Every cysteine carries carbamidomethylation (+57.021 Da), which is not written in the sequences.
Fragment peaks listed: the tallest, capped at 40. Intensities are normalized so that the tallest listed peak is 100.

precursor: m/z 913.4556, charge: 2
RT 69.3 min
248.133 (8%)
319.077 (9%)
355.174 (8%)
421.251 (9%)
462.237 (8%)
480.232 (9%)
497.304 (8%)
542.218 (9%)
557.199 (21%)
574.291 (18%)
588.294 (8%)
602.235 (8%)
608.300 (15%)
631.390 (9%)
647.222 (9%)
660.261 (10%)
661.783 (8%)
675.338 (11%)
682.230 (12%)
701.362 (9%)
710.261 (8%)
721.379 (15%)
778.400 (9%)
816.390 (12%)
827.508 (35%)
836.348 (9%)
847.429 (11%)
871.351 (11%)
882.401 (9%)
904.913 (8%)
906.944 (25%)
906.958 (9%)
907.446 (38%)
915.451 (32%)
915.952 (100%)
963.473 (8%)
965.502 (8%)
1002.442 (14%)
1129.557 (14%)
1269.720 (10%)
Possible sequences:
#1 T[-18.0106]YYM[+15.9949]SGGLQPVPIVFR (40%)
Measured neutral mass: 1824.897 Da
Peak annotations:
421.251	y3
557.199	b4
631.390	y5
827.508	y7
871.351	b8
1269.720	y12

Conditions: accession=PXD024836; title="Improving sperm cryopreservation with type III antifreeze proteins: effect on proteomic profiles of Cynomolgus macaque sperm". The sample: organism: Macaca fascicularis; material: sperm. Digestion enzyme: trypsin. Data were collected on timsTOF Pro.